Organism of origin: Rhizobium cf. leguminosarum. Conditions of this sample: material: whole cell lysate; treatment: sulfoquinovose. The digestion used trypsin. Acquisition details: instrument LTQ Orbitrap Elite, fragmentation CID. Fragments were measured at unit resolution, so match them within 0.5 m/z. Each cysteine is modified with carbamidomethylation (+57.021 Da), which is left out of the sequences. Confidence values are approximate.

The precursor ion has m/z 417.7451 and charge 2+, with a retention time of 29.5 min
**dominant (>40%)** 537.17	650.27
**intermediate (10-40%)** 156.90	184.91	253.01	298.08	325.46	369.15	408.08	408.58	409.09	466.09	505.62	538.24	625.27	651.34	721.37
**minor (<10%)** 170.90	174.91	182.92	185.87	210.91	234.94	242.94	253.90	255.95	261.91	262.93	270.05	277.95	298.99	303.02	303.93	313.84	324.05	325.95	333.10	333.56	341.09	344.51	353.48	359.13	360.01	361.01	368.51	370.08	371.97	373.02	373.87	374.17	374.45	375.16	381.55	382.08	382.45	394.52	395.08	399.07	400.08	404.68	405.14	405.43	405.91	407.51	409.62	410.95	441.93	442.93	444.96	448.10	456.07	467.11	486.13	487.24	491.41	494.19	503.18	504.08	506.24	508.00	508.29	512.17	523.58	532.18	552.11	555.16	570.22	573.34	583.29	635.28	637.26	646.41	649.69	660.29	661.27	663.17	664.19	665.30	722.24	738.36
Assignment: LAIAYQR
Reliability: 0.30
Competing matches: LALAYQR [0.30]; IAIAYQR [0.30]
Precursor neutral mass: 833.476 Da
Explained peaks for the leading candidate:
156.90,a2 or y1-H2O
184.91,b2
298.08,b3
303.02,y2
325.46,y5^2
369.15,b4
370.08,b4 isotope
408.58,precursor-H2O^2
466.09,y3
467.11,y3 isotope
532.18,b5
537.17,y4
538.24,y4 isotope
650.27,y5
651.34,y5 isotope
721.37,y6
722.24,y6 isotope